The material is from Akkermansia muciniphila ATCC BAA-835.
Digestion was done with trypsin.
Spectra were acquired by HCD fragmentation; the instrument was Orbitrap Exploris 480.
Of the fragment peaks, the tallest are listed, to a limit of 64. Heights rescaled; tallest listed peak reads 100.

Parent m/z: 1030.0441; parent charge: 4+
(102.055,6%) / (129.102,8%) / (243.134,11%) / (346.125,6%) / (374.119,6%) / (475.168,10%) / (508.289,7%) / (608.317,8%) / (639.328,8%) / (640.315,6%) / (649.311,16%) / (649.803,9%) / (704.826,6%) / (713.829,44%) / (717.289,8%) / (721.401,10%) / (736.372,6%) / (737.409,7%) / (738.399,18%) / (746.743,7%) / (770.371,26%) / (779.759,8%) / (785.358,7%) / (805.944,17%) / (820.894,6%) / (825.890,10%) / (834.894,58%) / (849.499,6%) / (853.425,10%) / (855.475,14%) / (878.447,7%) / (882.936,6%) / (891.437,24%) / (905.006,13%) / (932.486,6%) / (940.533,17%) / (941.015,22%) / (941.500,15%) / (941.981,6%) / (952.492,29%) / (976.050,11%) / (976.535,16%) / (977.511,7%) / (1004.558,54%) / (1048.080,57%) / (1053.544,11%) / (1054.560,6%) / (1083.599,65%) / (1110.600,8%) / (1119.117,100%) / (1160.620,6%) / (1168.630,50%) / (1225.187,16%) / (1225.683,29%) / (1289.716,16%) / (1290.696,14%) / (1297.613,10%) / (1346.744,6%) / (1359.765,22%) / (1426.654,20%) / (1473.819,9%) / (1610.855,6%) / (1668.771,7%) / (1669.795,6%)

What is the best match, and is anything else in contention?
1) SVLAHMVDVTDEELELVAASGAAVVHNPVSNLKLASGFAR [95%]

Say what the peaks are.
608.317 is y6 | 721.401 is y7 | 849.499 is y8 | 1359.765 is y13 | 1473.819 is y14 | 737.409 is y14++ | 1610.855 is y15 | 805.944 is y15++ | 855.475 is y16++ | 905.006 is y17++ | 940.533 is y18++ | 976.050 is y19++ | 1004.558 is y20++ | 1048.080 is y21++ | 1083.599 is y22++ | 1119.117 is y23++ | 1168.630 is y24++ | 1225.187 is y25++ | 1289.716 is y26++ | 508.289 is b5 | 639.328 is b6 | 738.399 is b7 | 853.425 is b8 | 952.492 is b9 | 1053.544 is b10 | 1297.613 is b12 | 649.311 is b12++ | 1426.654 is b13 | 713.829 is b13++ | 770.371 is b14++ | 1668.771 is b15 | 834.894 is b15++ | 891.437 is b16++ | 1110.600 is y23-NH3++ | 704.826 is b13-H2O++ | 825.890 is b15-H2O++ | 243.134 is EL internal | 346.125 is TDE internal | 374.119 is DEE internal | 475.168 is TDEE internal | 102.055 is immonium E | 1225.683 is y25++ M+1